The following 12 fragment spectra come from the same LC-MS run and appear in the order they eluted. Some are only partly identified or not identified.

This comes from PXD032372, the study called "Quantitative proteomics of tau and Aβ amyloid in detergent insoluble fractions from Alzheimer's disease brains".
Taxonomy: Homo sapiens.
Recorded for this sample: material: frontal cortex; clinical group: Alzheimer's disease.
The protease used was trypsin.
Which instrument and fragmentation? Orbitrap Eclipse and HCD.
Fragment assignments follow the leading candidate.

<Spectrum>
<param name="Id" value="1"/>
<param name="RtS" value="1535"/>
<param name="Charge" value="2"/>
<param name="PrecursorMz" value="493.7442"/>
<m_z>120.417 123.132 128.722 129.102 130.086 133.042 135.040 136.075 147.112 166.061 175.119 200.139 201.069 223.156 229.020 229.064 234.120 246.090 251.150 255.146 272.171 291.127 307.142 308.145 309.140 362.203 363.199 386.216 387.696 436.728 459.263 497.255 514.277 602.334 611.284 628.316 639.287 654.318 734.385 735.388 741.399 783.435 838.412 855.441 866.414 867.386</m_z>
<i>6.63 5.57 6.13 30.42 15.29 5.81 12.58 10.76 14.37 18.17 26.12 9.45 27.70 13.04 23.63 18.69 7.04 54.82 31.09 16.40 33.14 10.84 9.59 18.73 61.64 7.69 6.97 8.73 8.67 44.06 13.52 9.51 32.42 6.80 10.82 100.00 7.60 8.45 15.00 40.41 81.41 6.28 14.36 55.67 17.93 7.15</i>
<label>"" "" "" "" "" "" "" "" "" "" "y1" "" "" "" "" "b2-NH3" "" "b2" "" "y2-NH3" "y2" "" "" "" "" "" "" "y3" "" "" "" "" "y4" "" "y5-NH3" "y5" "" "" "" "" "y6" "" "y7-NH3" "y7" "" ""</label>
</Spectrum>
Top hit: MNLNQNPR
Confidence: secure
Mods: none; Chemical formula: C39H67N15O13S; Matched intensity: 46%; Measured neutral mass: 985.474 Da; Peptide ends: one end was not made by the enzyme

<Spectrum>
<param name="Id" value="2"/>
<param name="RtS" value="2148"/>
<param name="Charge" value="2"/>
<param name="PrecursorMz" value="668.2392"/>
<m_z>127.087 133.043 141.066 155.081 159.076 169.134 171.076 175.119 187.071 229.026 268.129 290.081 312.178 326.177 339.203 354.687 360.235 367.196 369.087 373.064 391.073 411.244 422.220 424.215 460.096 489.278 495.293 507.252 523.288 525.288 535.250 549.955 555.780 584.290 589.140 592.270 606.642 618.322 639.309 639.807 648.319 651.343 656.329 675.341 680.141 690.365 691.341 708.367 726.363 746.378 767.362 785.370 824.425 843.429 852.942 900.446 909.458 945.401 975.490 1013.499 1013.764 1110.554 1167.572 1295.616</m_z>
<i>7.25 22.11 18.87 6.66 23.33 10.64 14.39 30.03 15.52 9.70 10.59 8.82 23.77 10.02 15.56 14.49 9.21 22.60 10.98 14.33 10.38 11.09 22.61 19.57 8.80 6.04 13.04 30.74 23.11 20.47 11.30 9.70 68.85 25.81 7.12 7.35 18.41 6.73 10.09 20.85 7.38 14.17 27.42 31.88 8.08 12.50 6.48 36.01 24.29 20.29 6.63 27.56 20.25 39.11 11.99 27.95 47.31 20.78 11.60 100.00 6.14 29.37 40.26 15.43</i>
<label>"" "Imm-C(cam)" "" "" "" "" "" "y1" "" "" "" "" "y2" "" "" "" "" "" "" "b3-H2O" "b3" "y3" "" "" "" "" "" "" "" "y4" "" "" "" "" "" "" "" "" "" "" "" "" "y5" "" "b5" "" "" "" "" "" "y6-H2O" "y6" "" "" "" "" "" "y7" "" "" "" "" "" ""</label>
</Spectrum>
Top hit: C(pyrocam)SC(cam)C(cam)EMNVHR
Confidence: favoured
Measured neutral mass: 1334.464 Da

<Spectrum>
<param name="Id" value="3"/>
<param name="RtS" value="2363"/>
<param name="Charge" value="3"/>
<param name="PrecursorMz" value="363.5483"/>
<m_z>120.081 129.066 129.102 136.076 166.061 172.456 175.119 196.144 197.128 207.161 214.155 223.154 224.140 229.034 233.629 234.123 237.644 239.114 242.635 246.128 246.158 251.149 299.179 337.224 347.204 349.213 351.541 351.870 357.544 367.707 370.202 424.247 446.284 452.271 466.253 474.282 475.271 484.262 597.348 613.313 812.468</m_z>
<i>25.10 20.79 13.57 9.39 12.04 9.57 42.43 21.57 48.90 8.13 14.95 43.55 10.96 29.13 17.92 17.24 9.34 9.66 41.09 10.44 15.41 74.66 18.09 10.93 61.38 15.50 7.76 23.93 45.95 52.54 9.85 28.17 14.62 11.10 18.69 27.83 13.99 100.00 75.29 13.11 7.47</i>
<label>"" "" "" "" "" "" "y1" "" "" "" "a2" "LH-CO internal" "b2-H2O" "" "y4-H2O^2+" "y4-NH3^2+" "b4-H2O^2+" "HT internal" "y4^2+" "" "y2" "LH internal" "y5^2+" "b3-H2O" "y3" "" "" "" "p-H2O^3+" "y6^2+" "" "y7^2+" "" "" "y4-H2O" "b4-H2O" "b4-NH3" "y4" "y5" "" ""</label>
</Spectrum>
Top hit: QILHIHTAR
Confidence: secure
Mods: none; Chemical formula: C48H81N17O12; Matched intensity: 71%; From protein: Vesicle-fusing ATPase (NSF, P46459); Location: 405-413; Protein's organism: Homo sapiens; Measured neutral mass: 1087.623 Da; Peptide ends: one end was not made by the enzyme

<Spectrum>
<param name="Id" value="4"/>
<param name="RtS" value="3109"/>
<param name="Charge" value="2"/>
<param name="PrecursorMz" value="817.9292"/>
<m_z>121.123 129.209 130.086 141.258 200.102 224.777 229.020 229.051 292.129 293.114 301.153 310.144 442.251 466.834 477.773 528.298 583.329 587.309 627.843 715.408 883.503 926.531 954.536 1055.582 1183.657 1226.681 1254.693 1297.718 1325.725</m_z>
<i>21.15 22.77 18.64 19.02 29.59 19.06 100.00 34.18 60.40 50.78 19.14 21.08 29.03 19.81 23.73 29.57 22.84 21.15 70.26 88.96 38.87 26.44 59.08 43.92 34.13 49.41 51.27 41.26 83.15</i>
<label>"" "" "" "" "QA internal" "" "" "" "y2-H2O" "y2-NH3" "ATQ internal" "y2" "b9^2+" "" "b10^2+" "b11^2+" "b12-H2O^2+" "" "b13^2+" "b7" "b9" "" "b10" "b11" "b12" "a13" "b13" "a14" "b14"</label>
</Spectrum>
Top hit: RVTITGSPAATQAAQY
Confidence: probable
Mods: none; Chemical formula: C70H115N21O24; Matched intensity: 74%; From protein: RNA-binding protein Nova-2 (NOVA2, Q9UNW9); Location: 456-471; Protein's organism: Homo sapiens; Measured neutral mass: 1633.844 Da; Peptide ends: one end was not made by the enzyme

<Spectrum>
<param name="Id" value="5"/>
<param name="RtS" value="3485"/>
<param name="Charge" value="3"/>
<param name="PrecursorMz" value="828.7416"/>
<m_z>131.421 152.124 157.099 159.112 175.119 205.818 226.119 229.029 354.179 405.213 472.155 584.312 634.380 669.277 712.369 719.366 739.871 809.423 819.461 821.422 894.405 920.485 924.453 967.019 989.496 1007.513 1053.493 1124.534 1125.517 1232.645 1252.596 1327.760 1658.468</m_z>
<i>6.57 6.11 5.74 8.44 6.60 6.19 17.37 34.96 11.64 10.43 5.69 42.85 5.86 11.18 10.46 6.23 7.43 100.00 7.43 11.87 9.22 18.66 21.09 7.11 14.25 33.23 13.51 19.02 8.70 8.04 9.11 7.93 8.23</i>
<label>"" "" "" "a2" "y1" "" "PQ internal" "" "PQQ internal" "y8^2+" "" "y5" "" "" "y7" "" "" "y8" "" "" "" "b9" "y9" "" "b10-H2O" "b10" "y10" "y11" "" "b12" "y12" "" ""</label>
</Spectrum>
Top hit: SVPHTN(deam)GLLSPQQAEDPGAPSPQR
Confidence: favoured
Measured neutral mass: 2483.203 Da

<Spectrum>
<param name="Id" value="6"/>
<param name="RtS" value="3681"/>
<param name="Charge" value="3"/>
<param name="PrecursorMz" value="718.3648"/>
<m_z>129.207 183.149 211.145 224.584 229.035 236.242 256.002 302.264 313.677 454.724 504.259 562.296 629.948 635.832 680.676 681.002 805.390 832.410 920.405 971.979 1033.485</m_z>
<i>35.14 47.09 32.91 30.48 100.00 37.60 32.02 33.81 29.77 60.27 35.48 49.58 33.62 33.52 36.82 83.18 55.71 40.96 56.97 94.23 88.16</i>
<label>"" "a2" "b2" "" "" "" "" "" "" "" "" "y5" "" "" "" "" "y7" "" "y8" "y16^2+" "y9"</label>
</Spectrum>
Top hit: IPPYHYIHVLDQN(deam)SNVSR
Confidence: probable
Mods: deamidation on N13; Chemical formula: C97H145N27O29; Matched intensity: 41%; From protein: Major vault protein (MVP, Q14764); Location: 10-27; Protein's organism: Homo sapiens; Measured neutral mass: 2152.073 Da

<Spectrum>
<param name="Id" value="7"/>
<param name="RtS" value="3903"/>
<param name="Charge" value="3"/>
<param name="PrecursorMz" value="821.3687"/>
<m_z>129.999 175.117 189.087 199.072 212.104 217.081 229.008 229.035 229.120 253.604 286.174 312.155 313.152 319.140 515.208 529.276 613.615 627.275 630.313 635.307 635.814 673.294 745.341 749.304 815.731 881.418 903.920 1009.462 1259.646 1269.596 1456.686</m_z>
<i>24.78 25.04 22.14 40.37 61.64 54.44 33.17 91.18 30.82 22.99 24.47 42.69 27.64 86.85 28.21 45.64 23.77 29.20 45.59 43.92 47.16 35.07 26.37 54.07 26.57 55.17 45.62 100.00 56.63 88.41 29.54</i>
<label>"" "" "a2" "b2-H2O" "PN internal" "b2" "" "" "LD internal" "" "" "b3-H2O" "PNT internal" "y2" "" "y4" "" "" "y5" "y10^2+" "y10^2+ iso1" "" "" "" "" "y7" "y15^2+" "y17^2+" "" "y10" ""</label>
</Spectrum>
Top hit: ESLDPNTSYGEPYQHNTPLHY
Confidence: probable
Mods: none; Chemical formula: C109H152N28O38; Matched intensity: 61%; From protein: Ankyrin repeat and IBR domain-containing protein 1 (ANKIB1, Q9P2G1); Location: 32-52; Protein's organism: Homo sapiens; Measured neutral mass: 2461.084 Da; Peptide ends: one end was not made by the enzyme

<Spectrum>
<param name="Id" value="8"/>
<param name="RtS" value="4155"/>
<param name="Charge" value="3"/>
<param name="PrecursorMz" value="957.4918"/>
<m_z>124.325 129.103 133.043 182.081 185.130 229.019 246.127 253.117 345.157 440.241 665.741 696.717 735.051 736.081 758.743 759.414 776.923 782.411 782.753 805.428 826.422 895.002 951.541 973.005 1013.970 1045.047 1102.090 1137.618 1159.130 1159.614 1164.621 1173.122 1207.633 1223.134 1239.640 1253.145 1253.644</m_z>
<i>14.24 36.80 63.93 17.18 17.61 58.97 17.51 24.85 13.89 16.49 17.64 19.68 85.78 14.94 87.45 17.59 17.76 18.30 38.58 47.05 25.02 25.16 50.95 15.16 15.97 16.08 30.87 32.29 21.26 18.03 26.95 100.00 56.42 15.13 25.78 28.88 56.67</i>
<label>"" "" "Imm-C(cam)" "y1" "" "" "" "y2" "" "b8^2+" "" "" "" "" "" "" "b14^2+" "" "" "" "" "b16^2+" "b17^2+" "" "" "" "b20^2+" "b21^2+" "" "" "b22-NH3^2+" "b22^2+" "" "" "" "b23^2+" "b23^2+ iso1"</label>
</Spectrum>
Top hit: NSKPIHTTILNPHVHVIGEDAAC(cam)IAY
Confidence: probable
Mods: carbamidomethylation on C23; Chemical formula: C127H200N36O38S; Matched intensity: 41%; Measured neutral mass: 2869.454 Da; Peptide ends: one end was not made by the enzyme

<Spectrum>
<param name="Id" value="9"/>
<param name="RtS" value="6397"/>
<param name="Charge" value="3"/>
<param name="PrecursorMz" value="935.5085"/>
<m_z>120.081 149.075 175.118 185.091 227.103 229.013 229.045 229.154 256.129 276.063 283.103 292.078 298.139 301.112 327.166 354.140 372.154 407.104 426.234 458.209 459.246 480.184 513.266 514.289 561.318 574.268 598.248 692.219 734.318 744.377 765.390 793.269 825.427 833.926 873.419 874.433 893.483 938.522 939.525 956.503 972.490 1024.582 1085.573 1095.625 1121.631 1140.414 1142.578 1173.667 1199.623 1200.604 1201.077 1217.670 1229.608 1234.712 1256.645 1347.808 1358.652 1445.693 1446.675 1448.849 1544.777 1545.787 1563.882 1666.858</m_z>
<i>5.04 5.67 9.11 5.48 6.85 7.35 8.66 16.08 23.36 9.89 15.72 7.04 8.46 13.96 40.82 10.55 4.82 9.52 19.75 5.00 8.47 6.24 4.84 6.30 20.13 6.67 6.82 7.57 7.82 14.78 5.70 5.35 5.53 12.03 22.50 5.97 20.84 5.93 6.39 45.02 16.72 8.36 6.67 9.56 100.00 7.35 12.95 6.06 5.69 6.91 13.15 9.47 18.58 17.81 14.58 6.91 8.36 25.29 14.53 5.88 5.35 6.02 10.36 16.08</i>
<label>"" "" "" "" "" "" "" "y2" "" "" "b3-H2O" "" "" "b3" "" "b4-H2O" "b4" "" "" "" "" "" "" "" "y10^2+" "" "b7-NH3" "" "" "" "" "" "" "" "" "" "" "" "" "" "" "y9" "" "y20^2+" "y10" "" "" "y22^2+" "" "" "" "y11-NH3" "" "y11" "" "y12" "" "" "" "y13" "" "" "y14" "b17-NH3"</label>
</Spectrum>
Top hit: EGNASGVSLLEALDTILPPTRPTDKPL
Confidence: probable
Mods: none; Chemical formula: C123H206N32O42; Matched intensity: 34%; From protein: Elongation factor 1-alpha 2 (EEF1A2, Q05639); Location: 220-246; Protein's organism: Homo sapiens; Measured neutral mass: 2803.504 Da; Peptide ends: one end was not made by the enzyme

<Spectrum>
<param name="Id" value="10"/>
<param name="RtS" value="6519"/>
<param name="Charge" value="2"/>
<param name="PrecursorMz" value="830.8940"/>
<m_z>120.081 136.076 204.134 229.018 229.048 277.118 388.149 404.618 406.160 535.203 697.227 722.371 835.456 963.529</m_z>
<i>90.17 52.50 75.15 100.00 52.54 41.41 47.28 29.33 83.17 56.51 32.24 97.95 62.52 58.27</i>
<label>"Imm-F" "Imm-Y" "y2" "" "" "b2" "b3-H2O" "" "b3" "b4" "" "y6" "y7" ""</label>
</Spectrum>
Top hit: (fo)-FTEEYQLFEELGK
Confidence: probable
Mods: formylation on the N-terminus; Chemical formula: C77H109N15O26; Matched intensity: 69%; From protein: Calcium/calmodulin-dependent protein kinase type II subunit alpha (CAMK2A, Q9UQM7); Location: 9-21; Protein's organism: Homo sapiens; Measured neutral mass: 1659.773 Da

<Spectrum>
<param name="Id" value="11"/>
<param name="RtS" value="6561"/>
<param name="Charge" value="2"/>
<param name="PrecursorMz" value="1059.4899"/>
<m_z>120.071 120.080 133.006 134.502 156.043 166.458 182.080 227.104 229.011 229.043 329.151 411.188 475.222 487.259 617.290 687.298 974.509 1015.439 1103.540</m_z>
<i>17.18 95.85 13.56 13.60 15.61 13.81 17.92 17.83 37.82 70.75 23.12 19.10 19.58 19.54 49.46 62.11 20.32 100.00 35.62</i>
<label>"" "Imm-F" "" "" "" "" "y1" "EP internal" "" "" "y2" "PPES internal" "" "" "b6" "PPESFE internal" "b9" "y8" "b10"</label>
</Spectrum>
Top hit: YAGEPVPFIEPPESFEFY
Confidence: probable
Mods: none; Chemical formula: C104H136N18O30; Matched intensity: 67%; From protein: Leucine-rich PPR motif-containing protein, mitochondrial (LRPPRC, P42704); Location: 1365-1382; Protein's organism: Homo sapiens; Measured neutral mass: 2116.965 Da; Peptide ends: one end was not made by the enzyme

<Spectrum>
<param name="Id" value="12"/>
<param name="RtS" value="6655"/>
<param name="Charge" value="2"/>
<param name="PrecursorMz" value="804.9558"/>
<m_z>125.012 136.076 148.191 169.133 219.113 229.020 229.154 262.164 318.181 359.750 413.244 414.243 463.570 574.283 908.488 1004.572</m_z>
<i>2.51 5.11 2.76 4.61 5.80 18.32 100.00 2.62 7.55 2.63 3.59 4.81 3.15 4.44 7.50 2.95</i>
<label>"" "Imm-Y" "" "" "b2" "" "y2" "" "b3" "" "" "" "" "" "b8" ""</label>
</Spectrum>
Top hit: AFVYLSNLLYPVPL
Confidence: favoured
Measured neutral mass: 1607.897 Da